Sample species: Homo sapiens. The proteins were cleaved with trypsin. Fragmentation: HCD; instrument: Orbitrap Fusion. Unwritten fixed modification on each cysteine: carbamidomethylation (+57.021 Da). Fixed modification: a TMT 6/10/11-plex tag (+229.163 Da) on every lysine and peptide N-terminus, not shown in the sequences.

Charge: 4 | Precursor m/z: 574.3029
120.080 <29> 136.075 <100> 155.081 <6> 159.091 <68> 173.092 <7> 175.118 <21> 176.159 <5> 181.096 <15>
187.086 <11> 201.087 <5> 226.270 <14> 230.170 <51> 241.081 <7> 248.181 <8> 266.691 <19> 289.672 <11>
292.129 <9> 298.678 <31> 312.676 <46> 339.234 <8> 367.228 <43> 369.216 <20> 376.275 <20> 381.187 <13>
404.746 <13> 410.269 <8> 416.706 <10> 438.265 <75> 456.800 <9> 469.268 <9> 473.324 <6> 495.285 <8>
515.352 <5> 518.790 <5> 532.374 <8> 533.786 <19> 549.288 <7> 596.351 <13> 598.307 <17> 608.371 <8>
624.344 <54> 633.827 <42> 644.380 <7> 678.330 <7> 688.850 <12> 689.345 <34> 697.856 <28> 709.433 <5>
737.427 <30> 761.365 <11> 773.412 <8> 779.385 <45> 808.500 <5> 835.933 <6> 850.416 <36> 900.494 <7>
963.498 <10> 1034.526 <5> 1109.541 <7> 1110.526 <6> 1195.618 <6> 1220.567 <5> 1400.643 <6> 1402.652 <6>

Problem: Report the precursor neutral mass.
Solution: 2293.182 Da, found by subtracting 1.00728 from the m/z and multiplying the difference by 4.

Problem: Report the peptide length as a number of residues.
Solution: Its length is 14 residues.

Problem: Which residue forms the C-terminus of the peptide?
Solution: Arginine, written R.

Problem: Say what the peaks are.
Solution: 175.12 (y1), 532.37 (y2), 266.69 (y2++), 404.75 (y4++), 469.27 (y5++), 533.79 (y6++), 1195.62 (y7), 598.31 (y7++), 633.83 (y8++), 697.86 (y9++), 779.39 (y10++), 835.93 (y11++), 367.23 (b1), 438.27 (b2), 624.34 (b3), 312.68 (b3++), 737.43 (b4), 369.22 (b4++), 900.49 (b5), 515.35 (y2-NH3), 688.85 (y9-H2O++), 689.35 (y9-NH3++), 339.23 (a1), 410.27 (a2), 596.35 (a3), 709.43 (a4), 173.09 (int AE-CO), 201.09 (int AE), 292.13 (int YQ), 120.08 (Imm-F), 136.08 (Imm-Y), 159.09 (Imm-W), 230.17 (intact tag)

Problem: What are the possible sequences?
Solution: HAWLYQAEEEFEKR - 99%

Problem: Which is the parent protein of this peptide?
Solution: Splicing factor ESS-2 homolog (ESS2, Q96DF8), residues 178 to 191.

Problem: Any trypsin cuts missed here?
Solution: 1: after K13.